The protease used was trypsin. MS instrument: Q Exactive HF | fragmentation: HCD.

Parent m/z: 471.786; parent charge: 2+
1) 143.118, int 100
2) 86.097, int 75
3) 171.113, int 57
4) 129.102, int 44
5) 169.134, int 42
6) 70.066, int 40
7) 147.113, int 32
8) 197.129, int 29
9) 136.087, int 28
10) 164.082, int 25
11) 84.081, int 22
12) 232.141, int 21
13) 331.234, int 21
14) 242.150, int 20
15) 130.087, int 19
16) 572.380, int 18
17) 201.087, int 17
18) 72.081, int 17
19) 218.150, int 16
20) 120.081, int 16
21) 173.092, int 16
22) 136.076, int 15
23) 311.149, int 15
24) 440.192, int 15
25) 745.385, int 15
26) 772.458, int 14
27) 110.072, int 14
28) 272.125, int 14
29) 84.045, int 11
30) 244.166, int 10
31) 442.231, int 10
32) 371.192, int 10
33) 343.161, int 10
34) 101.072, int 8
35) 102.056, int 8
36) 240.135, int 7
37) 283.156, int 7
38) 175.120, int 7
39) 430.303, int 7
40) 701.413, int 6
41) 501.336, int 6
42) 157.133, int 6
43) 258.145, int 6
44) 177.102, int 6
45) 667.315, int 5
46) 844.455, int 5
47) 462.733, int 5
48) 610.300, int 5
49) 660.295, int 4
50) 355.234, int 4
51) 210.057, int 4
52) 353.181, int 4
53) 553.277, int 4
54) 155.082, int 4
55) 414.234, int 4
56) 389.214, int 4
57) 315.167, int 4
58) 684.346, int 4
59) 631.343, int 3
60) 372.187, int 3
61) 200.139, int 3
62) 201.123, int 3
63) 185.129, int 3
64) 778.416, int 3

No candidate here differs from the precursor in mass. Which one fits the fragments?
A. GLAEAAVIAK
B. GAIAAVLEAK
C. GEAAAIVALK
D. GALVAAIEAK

Answer: A

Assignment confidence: 99%
Peak annotations:
a2 143.12
imm(L/I) 86.10
b2 171.11
y1-H2O 129.10
y1 147.11
imm(K-NH3) 84.08
y3 331.23
b3 242.15
y1-NH3 130.09
y6 572.38
int. AE 201.09
imm(V) 72.08
y2 218.15
int. AE-CO 173.09
y8 772.46
int. AEA 272.13
imm(E-H2O) 84.05
b5 442.23
b4 371.19
int. AEAA 343.16
imm(E) 102.06
y4 430.30
y7 701.41
y5 501.34
int. LA-CO 157.13
int. AAVI 355.23
b4-H2O 353.18
a5 414.23
y2-H2O 200.14
y2-NH3 201.12
int. LA 185.13